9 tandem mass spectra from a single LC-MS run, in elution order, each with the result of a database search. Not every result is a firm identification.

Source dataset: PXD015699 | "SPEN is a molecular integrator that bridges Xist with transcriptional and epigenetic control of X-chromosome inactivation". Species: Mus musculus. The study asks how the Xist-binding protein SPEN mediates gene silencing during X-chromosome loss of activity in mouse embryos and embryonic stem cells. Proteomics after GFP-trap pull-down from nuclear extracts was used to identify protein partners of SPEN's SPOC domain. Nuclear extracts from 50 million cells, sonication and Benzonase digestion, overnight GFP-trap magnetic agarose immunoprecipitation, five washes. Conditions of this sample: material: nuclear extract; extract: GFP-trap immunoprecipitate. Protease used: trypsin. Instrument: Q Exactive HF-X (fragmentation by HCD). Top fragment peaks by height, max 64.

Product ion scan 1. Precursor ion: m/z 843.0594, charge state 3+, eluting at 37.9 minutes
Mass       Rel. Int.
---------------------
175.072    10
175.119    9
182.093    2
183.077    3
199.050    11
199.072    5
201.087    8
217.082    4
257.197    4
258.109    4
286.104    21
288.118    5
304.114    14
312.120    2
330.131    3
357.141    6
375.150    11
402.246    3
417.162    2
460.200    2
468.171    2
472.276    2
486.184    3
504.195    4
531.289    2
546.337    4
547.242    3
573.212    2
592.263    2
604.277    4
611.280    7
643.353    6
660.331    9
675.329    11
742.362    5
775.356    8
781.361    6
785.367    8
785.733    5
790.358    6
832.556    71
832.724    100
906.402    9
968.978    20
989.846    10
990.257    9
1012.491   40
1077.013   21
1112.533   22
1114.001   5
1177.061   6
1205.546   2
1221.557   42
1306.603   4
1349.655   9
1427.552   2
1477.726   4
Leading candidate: SSEAESGSSEVKKPAFMDEEVQR
Reliability: 0.99
Lower-ranked matches: none in contention
Molecular formula: C104H167N29O42S
Theoretical neutral mass: 2526.1544 Da
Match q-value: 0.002
What each peak is: [(175.119, "y1 +R"), (402.246, "y3 +VQ"), (531.289, "y4 +E"), (660.331, "y5 +E"), (775.356, "y6 +D"), (906.402, "y7 +M"), (1221.557, "y10 +PAF"), (611.280, "y10 2+"), (1349.655, "y11 +K"), (675.329, "y11 2+"), (968.978, "y17 2+"), (1012.491, "y18 2+ +S"), (1077.013, "y19 2+ +E"), (1112.533, "y20 2+ +A"), (1177.061, "y21 2+ +E"), (175.072, "b2 +SS"), (304.114, "b3 +E"), (375.150, "b4 +A"), (504.195, "b5 +E"), (1306.603, "b13"), (286.104, "b3-H2O"), (357.141, "b4-H2O"), (486.184, "b5-H2O"), (573.212, "b6-H2O"), (183.077, "EA-H2O internal"), (199.072, "SE-H2O internal"), (201.087, "EA internal"), (217.082, "SE internal"), (257.197, "KK internal"), (288.118, "SEA internal"), (312.120, "EAE-H2O internal"), (330.131, "EAE internal"), (417.162, "SEAE internal")]

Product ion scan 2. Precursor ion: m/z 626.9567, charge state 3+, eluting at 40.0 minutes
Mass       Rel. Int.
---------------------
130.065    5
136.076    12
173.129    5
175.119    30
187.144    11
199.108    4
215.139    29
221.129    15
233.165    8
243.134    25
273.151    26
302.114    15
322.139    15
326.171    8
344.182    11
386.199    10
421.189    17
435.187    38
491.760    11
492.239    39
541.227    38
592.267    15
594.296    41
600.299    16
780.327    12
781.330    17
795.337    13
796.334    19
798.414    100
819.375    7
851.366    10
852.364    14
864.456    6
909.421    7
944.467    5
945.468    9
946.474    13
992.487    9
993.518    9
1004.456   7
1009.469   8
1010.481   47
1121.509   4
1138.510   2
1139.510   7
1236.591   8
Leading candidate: RYRS[Phospho]PEPDPYLSYR
Reliability: 0.75
Lower-ranked matches: other, 0.25
What each peak is: [(175.119, "y1 +R"), (798.414, "y6"), (1236.591, "y10"), (322.139, "b4 2+"), (435.187, "b6 2+ +PE"), (541.227, "b8 2+ +PD"), (992.487, "y8-H2O"), (273.151, "b4-H3PO4 2+"), (386.199, "b6-H3PO4 2+"), (492.239, "b8-H3PO4 2+"), (594.296, "precursor-H3PO4 3+"), (136.076, "imm. Y")]

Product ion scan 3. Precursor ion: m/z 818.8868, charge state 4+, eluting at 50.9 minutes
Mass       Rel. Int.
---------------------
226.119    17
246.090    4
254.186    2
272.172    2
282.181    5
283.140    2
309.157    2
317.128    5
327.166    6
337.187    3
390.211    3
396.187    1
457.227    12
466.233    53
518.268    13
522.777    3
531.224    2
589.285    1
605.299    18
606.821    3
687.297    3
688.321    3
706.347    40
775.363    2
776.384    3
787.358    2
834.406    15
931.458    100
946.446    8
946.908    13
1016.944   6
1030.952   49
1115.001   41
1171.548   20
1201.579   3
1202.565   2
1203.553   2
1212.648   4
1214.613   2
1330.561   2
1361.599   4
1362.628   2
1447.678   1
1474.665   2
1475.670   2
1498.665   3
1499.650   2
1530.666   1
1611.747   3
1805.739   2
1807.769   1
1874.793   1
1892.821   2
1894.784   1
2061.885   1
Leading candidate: unassigned

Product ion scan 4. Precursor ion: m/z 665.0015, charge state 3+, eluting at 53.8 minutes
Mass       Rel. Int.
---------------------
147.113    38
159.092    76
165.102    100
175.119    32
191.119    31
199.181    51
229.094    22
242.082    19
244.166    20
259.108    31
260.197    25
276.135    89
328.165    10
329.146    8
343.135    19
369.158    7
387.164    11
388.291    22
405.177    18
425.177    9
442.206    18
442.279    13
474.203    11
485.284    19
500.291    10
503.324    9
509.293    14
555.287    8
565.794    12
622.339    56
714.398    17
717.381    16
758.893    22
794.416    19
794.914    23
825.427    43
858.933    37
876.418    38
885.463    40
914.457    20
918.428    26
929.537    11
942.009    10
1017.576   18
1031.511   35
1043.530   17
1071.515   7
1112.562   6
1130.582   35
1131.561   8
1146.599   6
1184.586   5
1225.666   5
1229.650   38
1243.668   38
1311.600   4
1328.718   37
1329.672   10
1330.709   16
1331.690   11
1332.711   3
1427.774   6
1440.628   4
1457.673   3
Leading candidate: FQEAWSPEHTYLDKLK via the M+1 peak
Reliability: 0.99
Lower-ranked matches: none in contention
Molecular formula: C93H134N22O27
Theoretical neutral mass: 1990.9789 Da
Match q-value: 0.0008
What each peak is: [(147.113, "y1 +K"), (260.197, "y2 +L"), (388.291, "y3 +K"), (503.324, "y4 +D"), (1017.576, "y8"), (509.293, "y8 2+"), (1243.668, "y10 +PE"), (622.339, "y10 2+"), (1330.709, "y11 +S"), (758.893, "y12 2+ +W"), (794.416, "y13 2+ +A"), (858.933, "y14 2+ +E"), (276.135, "b2 +FQ"), (405.177, "b3 +E"), (500.291, "y8-H2O 2+"), (1225.666, "y10-H2O"), (259.108, "b2-NH3"), (387.164, "b3-H2O"), (329.146, "QEA internal"), (442.206, "AWSP internal"), (474.203, "EAWS internal"), (159.092, "imm. W"), (794.914, "y13 2+ isotope")]

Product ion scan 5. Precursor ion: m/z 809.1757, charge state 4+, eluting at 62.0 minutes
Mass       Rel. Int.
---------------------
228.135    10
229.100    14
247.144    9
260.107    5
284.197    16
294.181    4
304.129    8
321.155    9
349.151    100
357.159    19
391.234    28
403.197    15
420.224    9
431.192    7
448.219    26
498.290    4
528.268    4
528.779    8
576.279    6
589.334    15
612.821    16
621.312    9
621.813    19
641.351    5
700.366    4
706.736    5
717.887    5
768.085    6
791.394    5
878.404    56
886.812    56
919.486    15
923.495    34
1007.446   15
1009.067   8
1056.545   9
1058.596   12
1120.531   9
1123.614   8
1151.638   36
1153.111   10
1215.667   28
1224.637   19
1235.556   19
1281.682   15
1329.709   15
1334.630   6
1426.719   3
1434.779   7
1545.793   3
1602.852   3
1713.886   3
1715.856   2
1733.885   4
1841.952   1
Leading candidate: SNFVQPMQGEVIR[Methyl]PPLTTPAHTTQPTPFK
Reliability: 0.80
Lower-ranked matches: other, 0.20
What each peak is: [(294.181, "y2 +FK"), (391.234, "y3 +P"), (589.334, "y5 +PT"), (919.486, "y8 +TTQ"), (1056.545, "y9 +H"), (528.779, "y9 2+"), (1224.637, "y11 +PA"), (612.821, "y11 2+"), (1426.719, "y13 +TT"), (1009.067, "y18 2+"), (1058.596, "y19 2+ +V"), (1151.638, "y21 2+ +GE"), (768.085, "y21 3+"), (1215.667, "y22 2+ +Q"), (1329.709, "y24 2+ +PM"), (886.812, "y24 3+"), (349.151, "b3 +SNF"), (448.219, "b4 +V"), (576.279, "b5 +Q"), (700.366, "y6-NH3"), (431.192, "b4-NH3"), (321.155, "a3"), (420.224, "a4"), (228.135, "VQ internal"), (229.100, "PM internal"), (247.144, "FV internal"), (260.107, "MQ internal"), (357.159, "QPM internal")]

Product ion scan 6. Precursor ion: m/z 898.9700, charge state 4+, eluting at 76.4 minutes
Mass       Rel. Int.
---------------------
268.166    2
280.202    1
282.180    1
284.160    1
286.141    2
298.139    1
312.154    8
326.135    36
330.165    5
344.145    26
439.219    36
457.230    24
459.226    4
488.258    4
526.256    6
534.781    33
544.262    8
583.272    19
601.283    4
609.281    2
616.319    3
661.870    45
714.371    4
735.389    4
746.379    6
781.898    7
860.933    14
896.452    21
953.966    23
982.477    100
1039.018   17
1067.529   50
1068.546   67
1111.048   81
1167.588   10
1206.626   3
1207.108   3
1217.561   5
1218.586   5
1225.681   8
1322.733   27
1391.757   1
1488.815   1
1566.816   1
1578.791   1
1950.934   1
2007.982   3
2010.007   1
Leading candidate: not identified

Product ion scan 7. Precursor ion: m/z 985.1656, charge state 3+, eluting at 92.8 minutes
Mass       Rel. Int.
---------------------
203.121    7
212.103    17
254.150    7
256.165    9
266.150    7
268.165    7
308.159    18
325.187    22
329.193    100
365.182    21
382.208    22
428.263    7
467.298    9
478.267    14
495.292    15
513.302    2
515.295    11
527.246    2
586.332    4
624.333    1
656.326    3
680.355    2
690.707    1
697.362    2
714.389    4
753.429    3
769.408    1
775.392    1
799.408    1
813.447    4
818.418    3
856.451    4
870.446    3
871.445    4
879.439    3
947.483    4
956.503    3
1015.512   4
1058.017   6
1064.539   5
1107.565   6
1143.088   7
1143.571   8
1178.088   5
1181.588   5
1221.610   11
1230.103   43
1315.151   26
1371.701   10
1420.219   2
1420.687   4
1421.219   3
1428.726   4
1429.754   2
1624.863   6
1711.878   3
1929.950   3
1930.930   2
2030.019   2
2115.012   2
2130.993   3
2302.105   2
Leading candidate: NPLGLPCQKDLVGVVM[Oxidation]NPSE[Dehydrated]VFCSVPGR
Reliability: 0.10
Lower-ranked matches: NPLGLPCQKD[Dehydrated]LVGVVM[Oxidation]NPSEVFCSVPGR, 0.10; NPLGLPCQKDLVGVVM[Oxidation]NPS[Dehydrated]EVFCSVPGR, 0.10; other, 0.70
What each peak is (best match): [(329.193, "y3 +PGR"), (428.263, "y4 +V"), (515.295, "y5 +S"), (1230.103, "y23 2+"), (1315.151, "y25 2+ +GL"), (1371.701, "y26 2+ +L"), (1420.219, "y27 2+ +P"), (212.103, "b2 +NP"), (325.187, "b3 +L"), (382.208, "b4 +G"), (495.292, "b5 +L"), (308.159, "b3-NH3"), (365.182, "b4-NH3"), (478.267, "b5-NH3"), (467.298, "a5"), (254.150, "VPG internal"), (256.165, "VGV internal"), (268.165, "PLG internal")]

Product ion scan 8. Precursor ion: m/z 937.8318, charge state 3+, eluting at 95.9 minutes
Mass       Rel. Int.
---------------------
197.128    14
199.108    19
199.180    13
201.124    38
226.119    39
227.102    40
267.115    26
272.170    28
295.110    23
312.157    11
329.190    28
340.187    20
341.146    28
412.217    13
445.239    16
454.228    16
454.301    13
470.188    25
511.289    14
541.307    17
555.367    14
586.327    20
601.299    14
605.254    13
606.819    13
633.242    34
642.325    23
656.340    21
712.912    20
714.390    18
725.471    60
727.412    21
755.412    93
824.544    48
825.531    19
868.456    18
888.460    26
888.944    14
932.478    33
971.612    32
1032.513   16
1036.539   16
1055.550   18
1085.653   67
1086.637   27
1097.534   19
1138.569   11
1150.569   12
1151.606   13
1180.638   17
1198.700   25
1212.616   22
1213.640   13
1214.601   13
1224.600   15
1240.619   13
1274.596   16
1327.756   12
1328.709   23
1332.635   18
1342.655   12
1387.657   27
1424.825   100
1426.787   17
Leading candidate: VSD[Dehydrated]KVMIPQDEYPEINFVGLLIGPR
Reliability: 0.45
Lower-ranked matches: VS[Dehydrated]DKVMIPQDEYPEINFVGLLIGPR, 0.45
What each peak is (best match): [(272.170, "y2 +PR"), (329.190, "y3 +G"), (555.367, "y5 +LI"), (725.471, "y7 +GL"), (824.544, "y8 +V"), (971.612, "y9 +F"), (1085.653, "y10 +N"), (1327.756, "y12 +EI"), (1424.825, "y13 +P"), (712.912, "y13 2+"), (412.217, "b4"), (511.289, "b5 +V"), (642.325, "b6 +M"), (755.412, "b7 +I"), (1224.600, "b11"), (1387.657, "b12 +Y"), (727.412, "a7"), (340.187, "PEI internal"), (341.146, "PQD internal"), (454.228, "IPQD internal"), (470.188, "PQDE internal"), (601.299, "PEINF internal")]

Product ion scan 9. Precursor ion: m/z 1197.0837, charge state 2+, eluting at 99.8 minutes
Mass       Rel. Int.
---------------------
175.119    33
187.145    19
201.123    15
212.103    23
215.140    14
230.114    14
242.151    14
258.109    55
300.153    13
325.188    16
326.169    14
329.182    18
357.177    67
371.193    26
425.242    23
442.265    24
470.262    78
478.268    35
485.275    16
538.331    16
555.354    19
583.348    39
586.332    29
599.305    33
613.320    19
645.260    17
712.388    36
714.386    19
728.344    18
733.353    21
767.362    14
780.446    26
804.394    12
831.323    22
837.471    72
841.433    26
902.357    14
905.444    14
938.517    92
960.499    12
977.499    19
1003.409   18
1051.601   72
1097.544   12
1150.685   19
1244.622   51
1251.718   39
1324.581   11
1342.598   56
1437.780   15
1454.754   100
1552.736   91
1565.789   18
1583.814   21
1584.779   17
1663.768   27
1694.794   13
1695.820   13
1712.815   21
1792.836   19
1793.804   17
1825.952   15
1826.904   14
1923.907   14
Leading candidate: GAEVLLEEPLPLETAGES[Phospho]PSFK
Reliability: 0.98
Lower-ranked matches: none in contention
Molecular formula: C104H166N23O39P
Theoretical neutral mass: 2392.1451 Da
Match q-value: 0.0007
What each peak is: [(478.268, "y4"), (645.260, "y5 +S[Phospho]"), (831.323, "y7 +GE"), (902.357, "y8 +A"), (1003.409, "y9 +T"), (1342.598, "y12 +PLE"), (728.344, "y13 2+ +L"), (1552.736, "y14 +P"), (1923.907, "y17 +LEE"), (258.109, "b3 +GAE"), (357.177, "b4 +V"), (470.262, "b5 +L"), (583.348, "b6 +L"), (712.388, "b7 +E"), (841.433, "b8 +E"), (733.353, "y7-H3PO4"), (804.394, "y8-H3PO4"), (905.444, "y9-H3PO4"), (1244.622, "y12-H3PO4"), (1324.581, "y12-H2O"), (1454.754, "y14-H3PO4"), (1583.814, "y15-H3PO4"), (1663.768, "y15-H2O"), (1793.804, "y16-NH3"), (230.114, "a3"), (329.182, "a4"), (442.265, "a5"), (555.354, "a6")]